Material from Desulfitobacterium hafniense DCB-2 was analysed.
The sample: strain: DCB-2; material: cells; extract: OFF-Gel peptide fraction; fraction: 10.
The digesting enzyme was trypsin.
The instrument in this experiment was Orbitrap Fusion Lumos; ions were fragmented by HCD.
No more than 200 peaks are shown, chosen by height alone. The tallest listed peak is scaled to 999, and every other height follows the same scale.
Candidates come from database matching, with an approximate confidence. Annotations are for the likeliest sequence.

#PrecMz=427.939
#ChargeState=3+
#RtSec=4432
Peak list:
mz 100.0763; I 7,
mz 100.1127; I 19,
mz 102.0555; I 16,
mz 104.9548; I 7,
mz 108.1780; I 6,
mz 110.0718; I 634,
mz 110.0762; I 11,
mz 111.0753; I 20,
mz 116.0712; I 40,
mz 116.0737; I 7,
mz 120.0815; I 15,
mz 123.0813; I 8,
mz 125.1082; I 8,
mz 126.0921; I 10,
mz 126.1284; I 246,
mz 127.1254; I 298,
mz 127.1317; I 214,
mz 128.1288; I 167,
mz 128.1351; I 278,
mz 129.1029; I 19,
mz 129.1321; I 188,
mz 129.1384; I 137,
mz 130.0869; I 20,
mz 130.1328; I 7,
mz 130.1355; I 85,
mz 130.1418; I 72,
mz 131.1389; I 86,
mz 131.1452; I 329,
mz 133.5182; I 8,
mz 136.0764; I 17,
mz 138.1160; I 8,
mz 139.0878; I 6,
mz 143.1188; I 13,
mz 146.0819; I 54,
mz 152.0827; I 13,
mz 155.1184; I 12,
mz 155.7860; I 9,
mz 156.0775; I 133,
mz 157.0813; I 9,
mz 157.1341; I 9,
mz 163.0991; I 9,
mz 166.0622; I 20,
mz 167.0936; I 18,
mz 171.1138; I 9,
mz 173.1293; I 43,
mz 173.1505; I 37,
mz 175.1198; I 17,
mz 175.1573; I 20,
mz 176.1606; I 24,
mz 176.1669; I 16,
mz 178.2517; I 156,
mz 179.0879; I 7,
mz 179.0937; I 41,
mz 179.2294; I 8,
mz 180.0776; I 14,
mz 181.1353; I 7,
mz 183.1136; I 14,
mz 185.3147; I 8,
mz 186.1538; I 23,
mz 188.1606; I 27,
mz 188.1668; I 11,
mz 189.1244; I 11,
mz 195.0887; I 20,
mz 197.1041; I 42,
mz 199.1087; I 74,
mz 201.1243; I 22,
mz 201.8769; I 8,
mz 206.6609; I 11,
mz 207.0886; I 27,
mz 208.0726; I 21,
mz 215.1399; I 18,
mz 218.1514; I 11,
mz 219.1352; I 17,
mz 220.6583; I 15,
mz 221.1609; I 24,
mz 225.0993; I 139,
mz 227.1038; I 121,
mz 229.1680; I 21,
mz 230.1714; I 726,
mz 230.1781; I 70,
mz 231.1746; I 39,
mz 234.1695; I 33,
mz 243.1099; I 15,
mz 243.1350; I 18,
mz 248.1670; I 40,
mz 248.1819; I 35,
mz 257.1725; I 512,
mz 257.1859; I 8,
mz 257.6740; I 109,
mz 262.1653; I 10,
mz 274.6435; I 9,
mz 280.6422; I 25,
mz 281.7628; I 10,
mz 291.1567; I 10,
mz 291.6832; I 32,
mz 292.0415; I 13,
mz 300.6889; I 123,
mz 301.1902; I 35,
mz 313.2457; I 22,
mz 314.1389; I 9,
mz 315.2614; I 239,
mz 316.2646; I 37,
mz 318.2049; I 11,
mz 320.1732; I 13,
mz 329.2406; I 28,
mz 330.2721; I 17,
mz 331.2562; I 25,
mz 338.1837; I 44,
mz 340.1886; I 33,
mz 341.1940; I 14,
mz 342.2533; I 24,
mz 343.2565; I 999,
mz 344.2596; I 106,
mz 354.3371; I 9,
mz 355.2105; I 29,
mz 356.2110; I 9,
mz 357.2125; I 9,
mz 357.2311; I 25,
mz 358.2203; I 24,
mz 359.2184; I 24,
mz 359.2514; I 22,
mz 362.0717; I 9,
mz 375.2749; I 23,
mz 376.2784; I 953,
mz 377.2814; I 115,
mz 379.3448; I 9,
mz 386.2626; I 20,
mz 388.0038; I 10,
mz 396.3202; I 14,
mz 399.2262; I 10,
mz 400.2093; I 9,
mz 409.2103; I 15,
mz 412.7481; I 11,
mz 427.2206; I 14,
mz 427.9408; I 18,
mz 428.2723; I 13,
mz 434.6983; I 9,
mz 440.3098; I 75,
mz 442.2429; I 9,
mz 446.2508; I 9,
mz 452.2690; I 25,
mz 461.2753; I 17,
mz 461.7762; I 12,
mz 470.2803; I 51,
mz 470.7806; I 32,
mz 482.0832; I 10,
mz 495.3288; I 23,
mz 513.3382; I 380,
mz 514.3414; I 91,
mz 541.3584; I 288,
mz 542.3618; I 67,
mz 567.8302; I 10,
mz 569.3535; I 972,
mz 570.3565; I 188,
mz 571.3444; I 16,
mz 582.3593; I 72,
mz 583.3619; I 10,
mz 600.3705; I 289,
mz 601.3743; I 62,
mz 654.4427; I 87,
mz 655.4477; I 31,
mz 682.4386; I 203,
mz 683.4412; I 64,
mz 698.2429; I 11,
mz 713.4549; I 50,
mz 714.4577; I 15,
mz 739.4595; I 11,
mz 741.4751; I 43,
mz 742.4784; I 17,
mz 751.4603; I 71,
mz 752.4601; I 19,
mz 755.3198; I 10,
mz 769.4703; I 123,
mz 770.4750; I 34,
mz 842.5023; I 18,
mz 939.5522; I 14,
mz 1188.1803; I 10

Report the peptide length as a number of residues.
Length: 7 residues.

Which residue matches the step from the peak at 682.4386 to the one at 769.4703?
Between the peaks lies a gap of 87.0317, matching serine (S), for which the residue mass is 87.0320.

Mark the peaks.
* 376.2784 = y(1)
* 513.3382 = y(2)
* 257.1725 = y(2)^2
* 600.3705 = y(3)
* 300.6889 = y(3)^2
* 713.4549 = y(4)
* 357.2311 = y(4)^2
* 842.5023 = y(5)
* 939.5522 = y(6)
* 470.2803 = y(6)^2
* 343.2565 = b(1)
* 440.3098 = b(2)
* 569.3535 = b(3)
* 682.4386 = b(4)
* 769.4703 = b(5)
* 359.2514 = y(1)-17
* 495.3288 = y(2)-18
* 582.3593 = y(3)-18
* 291.6832 = y(3)-18^2
* 412.7481 = y(5)-18^2
* 461.2753 = y(6)-18^2
* 751.4603 = b(5)-18
* 315.2614 = a(1)
* 541.3584 = a(3)
* 654.4427 = a(4)
* 741.4751 = a(5)
* 427.9408 = p^3
* 173.1293 = LS-28 internal
* 183.1136 = LS-18 internal
* 197.1041 = SH-28 internal
* 199.1087 = PE-28 internal
* 201.1243 = LS internal
* 207.0886 = SH-18 internal
* 215.1399 = EL-28 internal
* 225.0993 = SH internal
* 227.1038 = PE internal
* 243.1350 = EL internal
* 320.1732 = LSH-18 internal
* 338.1837 = LSH internal
* 340.1886 = PEL internal
* 427.2206 = PELS internal
* 102.0555 = imm(E)
* 110.0718 = imm(H)
* 230.1714 = cleaved tag
* 126.1284 = reporter
* 127.1254 = reporter
* 127.1317 = reporter
* 128.1288 = reporter
* 128.1351 = reporter
* 129.1321 = reporter
* 129.1384 = reporter
* 130.1328 = reporter
* 130.1355 = reporter
* 130.1418 = reporter
* 131.1389 = reporter
* 131.1452 = reporter
* 111.0753 = imm(H) 13C
* 231.1746 = cleaved tag 13C
* 257.6740 = y(2)^2 13C
* 301.1902 = y(3)^2 13C
* 316.2646 = a(1) 13C
* 341.1940 = PEL internal 13C
* 344.2596 = b(1) 13C
* 377.2814 = y(1) 13C
* 428.2723 = p^3 13C
* 461.7762 = y(6)-18^2 13C
* 470.7806 = y(6)^2 13C
* 514.3414 = y(2) 13C
* 542.3618 = a(3) 13C
* 570.3565 = b(3) 13C
* 583.3619 = y(3)-18 13C
* 601.3743 = y(3) 13C
* 655.4477 = a(4) 13C
* 683.4412 = b(4) 13C
* 714.4577 = y(4) 13C
* 742.4784 = a(5) 13C
* 752.4601 = b(5)-18 13C
* 770.4750 = b(5) 13C

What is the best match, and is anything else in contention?
1) (tmt)-LPELSHK(tmt) | secure, 99%

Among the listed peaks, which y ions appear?
y1, y2, y3, y4, y5 and y6.

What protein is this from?
ABC transporter related (Dhaf_0027, B8FXZ1), residues 106 to 112.

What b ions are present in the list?
b1, b2, b3, b4 and b5.

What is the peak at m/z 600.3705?
Ion: y(3). m/z: 600.3705. Corresponds to the last 3 residues (SHK), charge 1+.